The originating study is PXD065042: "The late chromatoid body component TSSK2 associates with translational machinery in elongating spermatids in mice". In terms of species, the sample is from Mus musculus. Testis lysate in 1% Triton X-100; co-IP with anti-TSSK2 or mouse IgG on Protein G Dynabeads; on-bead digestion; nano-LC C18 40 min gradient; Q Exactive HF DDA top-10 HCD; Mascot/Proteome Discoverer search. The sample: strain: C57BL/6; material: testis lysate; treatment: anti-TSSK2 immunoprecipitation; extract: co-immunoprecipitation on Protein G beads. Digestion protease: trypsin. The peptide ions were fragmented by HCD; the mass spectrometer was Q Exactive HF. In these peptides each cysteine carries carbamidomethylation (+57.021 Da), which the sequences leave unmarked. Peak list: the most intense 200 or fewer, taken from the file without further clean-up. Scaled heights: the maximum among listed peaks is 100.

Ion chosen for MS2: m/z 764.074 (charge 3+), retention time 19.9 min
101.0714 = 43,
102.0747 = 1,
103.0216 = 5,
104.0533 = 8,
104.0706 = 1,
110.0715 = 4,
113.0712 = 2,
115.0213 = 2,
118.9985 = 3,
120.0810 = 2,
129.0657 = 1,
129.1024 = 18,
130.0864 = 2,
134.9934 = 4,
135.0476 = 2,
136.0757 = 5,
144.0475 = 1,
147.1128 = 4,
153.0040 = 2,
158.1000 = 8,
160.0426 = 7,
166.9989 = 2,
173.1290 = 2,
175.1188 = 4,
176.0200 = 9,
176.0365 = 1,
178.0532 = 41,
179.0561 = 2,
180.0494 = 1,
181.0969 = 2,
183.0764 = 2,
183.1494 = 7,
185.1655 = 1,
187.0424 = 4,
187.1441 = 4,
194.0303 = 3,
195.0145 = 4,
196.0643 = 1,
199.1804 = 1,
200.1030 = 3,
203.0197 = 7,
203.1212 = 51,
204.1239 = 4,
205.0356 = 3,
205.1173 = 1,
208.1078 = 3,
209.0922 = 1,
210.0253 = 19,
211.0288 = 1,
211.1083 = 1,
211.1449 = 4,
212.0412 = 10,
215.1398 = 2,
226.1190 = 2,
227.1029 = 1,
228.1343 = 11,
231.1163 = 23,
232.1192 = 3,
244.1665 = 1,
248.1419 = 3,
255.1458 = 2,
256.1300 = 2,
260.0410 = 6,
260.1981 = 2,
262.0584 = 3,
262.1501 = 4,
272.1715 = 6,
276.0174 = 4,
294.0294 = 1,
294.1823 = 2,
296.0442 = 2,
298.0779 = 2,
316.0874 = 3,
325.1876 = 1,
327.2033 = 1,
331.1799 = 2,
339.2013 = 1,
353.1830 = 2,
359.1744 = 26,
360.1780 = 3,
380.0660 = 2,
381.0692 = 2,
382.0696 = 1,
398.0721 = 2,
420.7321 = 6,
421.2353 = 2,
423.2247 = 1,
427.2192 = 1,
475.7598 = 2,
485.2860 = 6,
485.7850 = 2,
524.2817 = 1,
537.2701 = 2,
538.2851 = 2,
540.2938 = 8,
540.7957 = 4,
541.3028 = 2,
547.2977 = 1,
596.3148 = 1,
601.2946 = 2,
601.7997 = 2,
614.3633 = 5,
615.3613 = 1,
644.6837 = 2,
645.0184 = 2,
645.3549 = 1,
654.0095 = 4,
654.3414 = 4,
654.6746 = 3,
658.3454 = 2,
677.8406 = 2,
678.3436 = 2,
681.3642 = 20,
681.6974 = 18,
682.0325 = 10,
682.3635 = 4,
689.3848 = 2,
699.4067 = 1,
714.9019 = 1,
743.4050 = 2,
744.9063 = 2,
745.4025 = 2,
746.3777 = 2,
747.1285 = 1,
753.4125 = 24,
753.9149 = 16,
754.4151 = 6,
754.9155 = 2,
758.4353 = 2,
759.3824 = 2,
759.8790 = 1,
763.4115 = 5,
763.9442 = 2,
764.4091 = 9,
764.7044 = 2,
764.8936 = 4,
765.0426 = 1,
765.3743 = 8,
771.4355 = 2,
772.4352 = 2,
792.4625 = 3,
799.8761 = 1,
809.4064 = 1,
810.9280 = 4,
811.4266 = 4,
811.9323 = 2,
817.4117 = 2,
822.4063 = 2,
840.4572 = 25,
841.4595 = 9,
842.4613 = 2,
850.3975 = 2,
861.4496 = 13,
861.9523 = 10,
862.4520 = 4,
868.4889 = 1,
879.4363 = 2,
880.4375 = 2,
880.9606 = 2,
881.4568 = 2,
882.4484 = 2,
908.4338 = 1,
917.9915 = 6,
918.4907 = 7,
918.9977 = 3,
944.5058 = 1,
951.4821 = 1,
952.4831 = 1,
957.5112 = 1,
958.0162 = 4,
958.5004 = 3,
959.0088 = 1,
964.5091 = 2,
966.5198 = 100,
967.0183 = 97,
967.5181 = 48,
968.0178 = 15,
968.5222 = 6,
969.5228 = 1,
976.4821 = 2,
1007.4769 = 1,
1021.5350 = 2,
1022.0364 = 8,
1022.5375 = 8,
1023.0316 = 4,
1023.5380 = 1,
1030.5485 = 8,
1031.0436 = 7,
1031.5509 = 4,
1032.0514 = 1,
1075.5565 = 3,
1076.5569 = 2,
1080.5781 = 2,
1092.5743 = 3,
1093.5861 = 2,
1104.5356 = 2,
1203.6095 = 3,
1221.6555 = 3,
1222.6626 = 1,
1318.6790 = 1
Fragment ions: 175.12 (y1) | 272.17 (y2) | 614.36 (y5) | 743.41 (y6) | 840.46 (y7) | 420.73 (y7^2+) | 1221.66 (y11) | 689.38 (y12^2+) | 753.41 (y13^2+) | 810.93 (y14^2+) | 861.45 (y15^2+) | 917.99 (y16^2+) | 966.52 (y17^2+) | 644.68 (y17^3+) | 1030.55 (y18^2+) | 231.12 (b2) | 359.17 (b3) | 255.15 (y2-17) | 951.48 (y8-17) | 475.76 (y8-18^2+) | 744.91 (y13-17^2+) | 957.51 (y17-18^2+) | 1021.54 (y18-18^2+) | 1022.04 (y18-17^2+) | 203.12 (a2) | 331.18 (a3) | 183.15 (int. PI-28) | 187.14 (int. IT-28) | 209.09 (int. PE-18) | 211.14 (int. PI) | 215.14 (int. IT) | 226.12 (int. QP) | 227.10 (int. PE) | 228.13 (int. VQ) | 325.19 (int. VQP) | 339.20 (int. QPI) | 427.22 (int. PITD) | 101.07 (immonium Q) | 104.05 (immonium M) | 102.07 (immonium Q isotope) | 204.12 (a2 isotope) | 232.12 (b2 isotope) | 360.18 (b3 isotope) | 421.24 (y7^2+ isotope) | 615.36 (y5 isotope) | 645.02 (y17^3+ isotope) | 645.35 (y17^3+ 2nd isotope) | 745.40 (y13-17^2+ isotope) | 753.91 (y13^2+ isotope) | 754.42 (y13^2+ 2nd isotope) | 754.92 (y13^2+ 3rd isotope) | 811.43 (y14^2+ isotope) | 811.93 (y14^2+ 2nd isotope) | 841.46 (y7 isotope) | 842.46 (y7 2nd isotope) | 861.95 (y15^2+ isotope) | 862.45 (y15^2+ 2nd isotope) | 918.49 (y16^2+ isotope) | 919.00 (y16^2+ 2nd isotope) | 952.48 (y8-17 isotope) | 967.02 (y17^2+ isotope) | 967.52 (y17^2+ 2nd isotope) | 968.02 (y17^2+ 3rd isotope) | 1022.54 (y18-17^2+ isotope) | 1023.03 (y18-17^2+ 2nd isotope) | 1023.54 (y18-17^2+ 3rd isotope) | 1031.04 (y18^2+ isotope) | 1031.55 (y18^2+ 2nd isotope) | 1032.05 (y18^2+ 3rd isotope) | 1222.66 (y11 isotope)
Top hit: MVQPITDQRGPVQPETLQPR
How sure: very high
Lower-ranked matches: none close
Modifications: none
Elemental formula: C98H164N30O31S
Calculated monoisotopic mass: 2289.1899 Da
Share of listed intensity explained: 60%
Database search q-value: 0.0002
From protein: Glutamine rich 2 (Qrich2, A0A140LIY9)
Protein's organism: Mus musculus
Order taken from the database: M1-V2, G10-Q13, T16-Q18